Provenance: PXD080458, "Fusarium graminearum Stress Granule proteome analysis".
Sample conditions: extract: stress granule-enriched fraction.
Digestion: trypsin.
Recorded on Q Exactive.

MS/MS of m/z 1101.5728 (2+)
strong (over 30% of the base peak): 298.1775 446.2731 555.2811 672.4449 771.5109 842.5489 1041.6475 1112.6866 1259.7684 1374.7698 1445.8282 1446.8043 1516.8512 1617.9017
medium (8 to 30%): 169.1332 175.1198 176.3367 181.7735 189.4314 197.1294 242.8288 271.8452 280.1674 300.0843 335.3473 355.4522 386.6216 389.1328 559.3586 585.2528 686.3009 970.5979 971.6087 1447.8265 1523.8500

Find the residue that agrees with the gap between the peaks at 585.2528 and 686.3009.
That is a gap of 101.0481, so it matches threonine (T) (residue mass 101.0477).

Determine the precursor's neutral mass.
2201.131 Da, the result of (m/z minus 1.00728) times 2.

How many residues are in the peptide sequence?
Length: 22 residues.

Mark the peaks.
int(PV-CO) (169.1332); y1 (175.1198); int(PV) (197.1294); int(PVT-H2O) (280.1674); int(PVT) (298.1775); b4 (389.1328); y4 (446.2731); int(PVTAAD) (555.2811); y5 (559.3586); b6 (585.2528); y6 (672.4449); b7 (686.3009); y7 (771.5109); y8 (842.5489); y9 (970.5979); y10 (1041.6475); y11 (1112.6866); y13 (1374.7698); y14 (1445.8282); y15 (1516.8512); y16 (1617.9017)

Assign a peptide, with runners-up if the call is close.
ADDSPVTAADFAAQAVLISALR - secure

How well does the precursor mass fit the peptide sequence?
Taking 1101.5737 as the calculated m/z, the error equals -0.8 ppm.